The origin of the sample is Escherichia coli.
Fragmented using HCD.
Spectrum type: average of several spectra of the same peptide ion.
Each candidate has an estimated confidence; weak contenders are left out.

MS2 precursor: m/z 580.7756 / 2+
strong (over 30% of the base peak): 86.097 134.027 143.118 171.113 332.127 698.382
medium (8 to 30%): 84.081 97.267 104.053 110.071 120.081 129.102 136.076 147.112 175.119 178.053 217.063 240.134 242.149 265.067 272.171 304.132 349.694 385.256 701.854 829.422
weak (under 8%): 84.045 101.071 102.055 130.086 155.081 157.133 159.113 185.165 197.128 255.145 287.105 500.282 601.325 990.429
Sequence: GLC[Carboxymethyl]MPTDLPR
Match confidence: 0.99
Not ruled out: n/a
PTMs: carboxymethylation on C3
Calculated monoisotopic mass: 1159.5366 Da
Intensity explained: 60%
Backbone bonds with an ion: 8 of 9
Residues whose order the peaks leave open: G1-L2
Annotated peaks:
  86.097 Imm-L/I
  698.382 y6+
  332.127 b3+
  143.118 a2+
  171.113 b2+
  385.256 y3+
  272.171 y2+
  175.119 y1+
  349.694 y6++
  104.053 Imm-M
  829.422 y7+
  304.132 a3+
  601.325 y5+
  500.282 y4+
  990.429 y8+
  255.145 y2-NH3+